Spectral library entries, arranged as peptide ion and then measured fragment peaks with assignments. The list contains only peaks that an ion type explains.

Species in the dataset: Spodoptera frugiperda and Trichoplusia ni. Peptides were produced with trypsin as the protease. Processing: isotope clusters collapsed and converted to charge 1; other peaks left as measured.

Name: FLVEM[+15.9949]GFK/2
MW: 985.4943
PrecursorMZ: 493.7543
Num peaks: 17
120.081 100 imm(F)
129.102 6 y1-H2O
130.087 4 y1-NH3
147.113 6 y1
201.123 7 int. VE-CO
229.118 4 int. VE
233.165 48 a2
261.160 10 b2
294.182 4 y2
351.203 6 y3
434.243 9 y4-CH4SO
498.239 5 y4
563.284 7 y5-CH4SO
662.351 26 y6-CH4SO
726.349 10 y6
775.435 6 y7-CH4SO
839.435 5 y7
P(correct): 99%